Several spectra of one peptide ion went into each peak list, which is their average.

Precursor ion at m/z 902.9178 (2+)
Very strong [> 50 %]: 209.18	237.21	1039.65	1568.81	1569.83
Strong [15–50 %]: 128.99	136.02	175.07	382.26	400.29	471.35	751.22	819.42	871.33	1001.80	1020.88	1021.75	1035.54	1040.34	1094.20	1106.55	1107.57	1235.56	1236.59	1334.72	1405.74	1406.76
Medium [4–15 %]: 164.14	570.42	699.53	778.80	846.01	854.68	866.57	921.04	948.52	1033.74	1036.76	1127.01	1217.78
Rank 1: HVYAVEASEMAENAQR (almost certain, 99%)
Formula: C75H117N23O27S | Monoisotopic mass: 1803.8210 Da | Cleavages seen: 9 of 15 | Residues the ladder does not order: H1-V2, M10-Q15
Identified fragments:
175.07  y_1
819.42  y_7
948.52  y_8
1035.54  y_9
1106.55  y_10
1235.56  y_11
1334.72  y_12
1405.74  y_13
1568.81  y_14
237.21  b_2
400.29  b_3
471.35  b_4
570.42  b_5
699.53  b_6
382.26  b_3-H2O
209.18  a_2
136.02  imm. Y
1107.57  y_10 isotope
1236.59  y_11 isotope
1406.76  y_13 isotope
1569.83  y_14 isotope

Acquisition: Material from Zea mays was analysed. Tandem mass spectra were obtained by HCD. Fragment masses are of low resolution, good to about 0.5 m/z.